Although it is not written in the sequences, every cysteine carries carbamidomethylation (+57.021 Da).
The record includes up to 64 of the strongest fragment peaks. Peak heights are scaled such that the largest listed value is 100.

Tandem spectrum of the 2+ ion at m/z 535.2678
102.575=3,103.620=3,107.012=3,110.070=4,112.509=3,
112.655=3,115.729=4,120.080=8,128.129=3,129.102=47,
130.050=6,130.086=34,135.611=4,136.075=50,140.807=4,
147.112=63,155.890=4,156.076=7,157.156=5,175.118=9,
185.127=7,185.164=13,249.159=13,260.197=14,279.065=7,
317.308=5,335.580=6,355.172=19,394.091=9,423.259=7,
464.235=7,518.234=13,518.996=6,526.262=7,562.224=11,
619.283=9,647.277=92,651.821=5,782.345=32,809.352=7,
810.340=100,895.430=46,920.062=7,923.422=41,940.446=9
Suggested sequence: [Delta:H(2)C(2)]-RGDYEYIK
Probability: 65%
Measured neutral mass: 1068.521 Da
Explained peaks:
y1-H2O+ 129.102
y1-NH3+ 130.086
imm. Y 136.075
y1+ 147.112
y2+ 260.197
b3+ 355.172
y3+ 423.259
b4+ 518.234
parent-H2O++ 526.262
a5+ 619.283
b5+ 647.277
a6+ 782.345
b6+ 810.340
a7+ 895.430
b7+ 923.422

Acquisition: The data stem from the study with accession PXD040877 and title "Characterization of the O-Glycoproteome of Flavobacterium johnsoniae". Species sampled: Flavobacterium johnsoniae UW101. Sample conditions: strain: UW101; extract: SDS-PAGE gel bands, trypsin digest. The proteins underwent trypsin digestion. MS/MS acquired on Orbitrap Fusion Lumos.